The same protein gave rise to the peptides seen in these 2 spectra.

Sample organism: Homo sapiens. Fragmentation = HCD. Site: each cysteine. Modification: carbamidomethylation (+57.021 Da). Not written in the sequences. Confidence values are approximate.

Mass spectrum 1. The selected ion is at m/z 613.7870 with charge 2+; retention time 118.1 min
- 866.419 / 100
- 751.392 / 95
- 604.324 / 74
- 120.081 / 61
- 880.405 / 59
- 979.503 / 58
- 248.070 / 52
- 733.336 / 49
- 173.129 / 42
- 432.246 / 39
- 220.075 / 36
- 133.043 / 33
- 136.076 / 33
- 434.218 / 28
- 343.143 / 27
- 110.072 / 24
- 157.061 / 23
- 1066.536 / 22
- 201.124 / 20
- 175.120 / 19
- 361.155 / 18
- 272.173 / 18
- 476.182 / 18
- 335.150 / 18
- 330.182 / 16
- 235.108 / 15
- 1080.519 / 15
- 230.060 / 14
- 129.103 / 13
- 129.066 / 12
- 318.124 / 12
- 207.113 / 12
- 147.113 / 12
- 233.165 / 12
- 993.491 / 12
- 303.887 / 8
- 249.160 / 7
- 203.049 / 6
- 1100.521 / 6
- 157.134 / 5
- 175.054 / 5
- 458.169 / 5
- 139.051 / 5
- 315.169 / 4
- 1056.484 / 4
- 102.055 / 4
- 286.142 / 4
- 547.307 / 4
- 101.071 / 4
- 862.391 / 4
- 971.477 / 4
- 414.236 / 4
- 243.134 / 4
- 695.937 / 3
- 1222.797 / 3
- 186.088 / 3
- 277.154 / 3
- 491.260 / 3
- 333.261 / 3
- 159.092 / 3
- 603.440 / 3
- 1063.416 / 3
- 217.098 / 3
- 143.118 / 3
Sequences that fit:
- CSLDFGLVCR (99%)
Peak annotations: 120.08: imm. F, 133.04: a1+, 173.13: int SL-CO, 175.12: y1+, 201.12: int SL, 220.08: a2+, 230.06: b2-H2O+, 248.07: b2+, 318.12: y2-NH3+, 335.15: y2+, 343.14: b3-H2O+, 361.16: b3+, 434.22: y3+, 458.17: b4-H2O+, 476.18: b4+, 547.31: y4+, 604.32: y5+, 751.39: y6+, 866.42: y7+, 979.50: y8+, 1066.54: y9+

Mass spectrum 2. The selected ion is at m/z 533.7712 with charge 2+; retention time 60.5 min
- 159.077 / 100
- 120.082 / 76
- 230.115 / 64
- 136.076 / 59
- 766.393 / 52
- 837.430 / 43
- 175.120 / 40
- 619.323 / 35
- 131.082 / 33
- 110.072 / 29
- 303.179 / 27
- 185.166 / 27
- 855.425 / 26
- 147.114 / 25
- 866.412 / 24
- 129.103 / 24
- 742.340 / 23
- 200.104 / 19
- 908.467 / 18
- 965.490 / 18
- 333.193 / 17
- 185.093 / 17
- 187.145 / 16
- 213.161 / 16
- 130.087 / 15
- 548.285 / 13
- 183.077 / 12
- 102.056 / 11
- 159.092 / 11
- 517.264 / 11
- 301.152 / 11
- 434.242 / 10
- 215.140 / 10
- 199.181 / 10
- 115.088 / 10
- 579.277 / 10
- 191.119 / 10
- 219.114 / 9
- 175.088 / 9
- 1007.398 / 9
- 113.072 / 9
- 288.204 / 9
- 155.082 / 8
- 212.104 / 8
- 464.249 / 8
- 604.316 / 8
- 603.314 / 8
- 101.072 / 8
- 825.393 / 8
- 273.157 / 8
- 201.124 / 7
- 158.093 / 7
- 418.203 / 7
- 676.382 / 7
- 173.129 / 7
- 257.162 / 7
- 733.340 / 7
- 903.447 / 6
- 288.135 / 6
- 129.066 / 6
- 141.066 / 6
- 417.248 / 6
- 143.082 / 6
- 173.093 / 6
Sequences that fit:
- TGAAFANTWK (99%)
Peak annotations: 101.07: int GA-CO, 115.09: int AA-CO, 120.08: imm. F, 129.07: int GA, 129.10: y1-H2O+, 130.09: y1-NH3+, 131.08: a2+, 141.07: b2-H2O+, 143.08: int AA, 147.11: y1+, 159.08: b2+, 159.09: imm. W, 191.12: int AF-CO, 200.10: int GAA, 212.10: b3-H2O+, 219.11: int AF, 230.12: b3+, 273.16: a4+, 288.14: int TW, 301.15: b4+, 333.19: y2+, 434.24: y3+, 548.29: y4+, 619.32: y5+, 766.39: y6+, 837.43: y7+, 908.47: y8+, 965.49: y9+

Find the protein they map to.
Mucin-5B (MUC5B, Q9HC84).